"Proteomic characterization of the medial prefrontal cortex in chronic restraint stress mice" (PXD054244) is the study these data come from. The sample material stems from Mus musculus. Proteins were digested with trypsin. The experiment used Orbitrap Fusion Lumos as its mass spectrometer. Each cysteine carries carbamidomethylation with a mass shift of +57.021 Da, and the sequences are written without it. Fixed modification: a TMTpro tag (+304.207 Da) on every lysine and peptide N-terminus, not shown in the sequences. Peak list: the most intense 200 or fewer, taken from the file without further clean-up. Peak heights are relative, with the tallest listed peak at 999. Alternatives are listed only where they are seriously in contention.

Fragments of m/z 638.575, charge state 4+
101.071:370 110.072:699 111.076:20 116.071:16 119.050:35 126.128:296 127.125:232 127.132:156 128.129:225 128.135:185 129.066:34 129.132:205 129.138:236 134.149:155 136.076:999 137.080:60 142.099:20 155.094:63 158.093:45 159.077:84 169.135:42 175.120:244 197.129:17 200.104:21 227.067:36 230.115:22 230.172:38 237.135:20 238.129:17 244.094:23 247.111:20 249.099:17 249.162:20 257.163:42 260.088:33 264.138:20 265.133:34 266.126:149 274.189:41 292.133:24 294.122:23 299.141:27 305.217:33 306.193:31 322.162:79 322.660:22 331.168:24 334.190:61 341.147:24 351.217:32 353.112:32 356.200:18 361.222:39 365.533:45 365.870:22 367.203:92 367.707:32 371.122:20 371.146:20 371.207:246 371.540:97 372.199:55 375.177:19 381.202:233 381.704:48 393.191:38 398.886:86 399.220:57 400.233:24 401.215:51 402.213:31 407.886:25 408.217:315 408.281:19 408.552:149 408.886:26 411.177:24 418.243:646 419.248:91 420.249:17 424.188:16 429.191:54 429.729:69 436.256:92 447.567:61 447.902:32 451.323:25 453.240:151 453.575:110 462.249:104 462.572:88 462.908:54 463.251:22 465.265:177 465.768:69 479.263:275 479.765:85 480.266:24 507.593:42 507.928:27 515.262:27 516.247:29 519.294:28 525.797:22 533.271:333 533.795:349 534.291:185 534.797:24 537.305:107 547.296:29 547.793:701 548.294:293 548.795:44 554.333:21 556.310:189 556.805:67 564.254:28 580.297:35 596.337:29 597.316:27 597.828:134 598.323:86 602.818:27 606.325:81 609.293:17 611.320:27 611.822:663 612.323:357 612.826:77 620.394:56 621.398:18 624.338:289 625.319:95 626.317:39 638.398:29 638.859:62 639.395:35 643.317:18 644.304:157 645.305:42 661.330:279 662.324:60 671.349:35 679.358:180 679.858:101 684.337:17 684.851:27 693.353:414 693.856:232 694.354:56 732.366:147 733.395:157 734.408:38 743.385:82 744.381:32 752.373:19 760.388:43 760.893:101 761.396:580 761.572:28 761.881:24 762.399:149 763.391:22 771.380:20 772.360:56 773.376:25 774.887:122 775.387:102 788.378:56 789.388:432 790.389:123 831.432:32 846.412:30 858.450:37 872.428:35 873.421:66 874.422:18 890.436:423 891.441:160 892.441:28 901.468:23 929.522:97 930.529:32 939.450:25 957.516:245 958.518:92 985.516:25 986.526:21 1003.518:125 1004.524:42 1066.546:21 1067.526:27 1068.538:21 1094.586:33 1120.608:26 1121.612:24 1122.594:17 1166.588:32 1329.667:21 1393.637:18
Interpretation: MTSHPVHQYYLTGAQDGSVR [99%]
Elemental formula: C105[13C]7H172N30[15N]2O34S
Calculated monoisotopic mass: 2550.2610 Da
Explained intensity: 76%
Bonds covered: 19 of 19
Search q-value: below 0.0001
Protein match: DmX-like protein 2 (Dmxl2, Q8BPN8)
Residues: 2765-2784
Species: Mus musculus
Neutral mass: 2550.271 Da
Order not shown by the fragments: none
Peak annotations: immonium Q (101.071); immonium H (110.072); immonium H 13C (111.076); reporter ion (126.128); reporter ion (127.125); reporter ion (127.132); reporter ion (128.129); reporter ion (128.135); internal GA (129.066); reporter ion (129.132); reporter ion (129.138); reporter ion (134.149); immonium Y (136.076); immonium Y 13C (137.080); y1-NH3 (158.093); internal TG (159.077); internal PV-CO (169.135); y1 (175.120); internal PV (197.129); internal AQ (200.104); internal TGA (230.115); internal VH (237.135); internal HQ-CO (238.129); internal QD (244.094); y2-NH3 (257.163); internal DGS (260.088); internal QY-CO (264.138); internal HQ (266.126); y2 (274.189); internal QY (292.133); cleaved tag (305.217); y6-H2O 2+ (322.162); y6-H2O 2+ 13C (322.660); y6 2+ (331.168); internal HPV (334.190); y3 (361.222); b7 3+ (365.533); b7 3+ 13C (365.870); b4-H2O 2+ (372.199); b4 2+ (381.202); b4 2+ 13C (381.704); y4-H2O (400.233); y4-NH3 (401.215); b8 3+ (408.217); b8 3+ 13C (408.552); b8 3+ 13C2 (408.886); y4 (418.243); y4 13C (419.248); y4 13C2 (420.249); internal HQY (429.191); b5 2+ (429.729); b1 (436.256); internal PVHQ (462.249); b9 3+ (462.572); b9 3+ 13C (462.908); internal PVHQ 13C (463.251); b6 2+ (479.263); b6 2+ 13C (479.765); b6 2+ 13C2 (480.266); y5-H2O (515.262); y5-NH3 (516.247); b2-H2O (519.294); y5 (533.271); b2 (537.305); b7 2+ (547.793); b7 2+ 13C (548.294); b7 2+ 13C2 (548.795); a3 (596.337); b8-H2O 2+ (602.818); b3-H2O (606.325); b8 2+ (611.822); b8 2+ 13C (612.323); b8 2+ 13C2 (612.826); b3 (624.338); y17 3+ (643.317); y6-NH3 (644.304); y6-NH3 13C (645.305); y6 (661.330); b9 2+ (693.353); b9 2+ 13C (693.856); b9 2+ 13C2 (694.354); y7 (732.366); b4-H2O (743.385); b4 (761.396); b4 13C (762.399); y8-H2O (771.380); y8-NH3 (772.360); b10 2+ (774.887); b10 2+ 13C (775.387); internal PVHQYY (788.378); y8 (789.388); y8 13C (790.389); b11 2+ (831.432); b5 (858.450); y9-H2O (872.428); y9 (890.436); y9 13C (891.441); y9 13C2 (892.441); a6 (929.522); a6 13C (930.529); b6 (957.516); b6 13C (958.518); y10-H2O (985.516); y10-H2O 13C (986.526); y10 (1003.518); y10 13C (1004.524); b16 2+ (1067.526); b7 (1094.586); y11 (1166.588)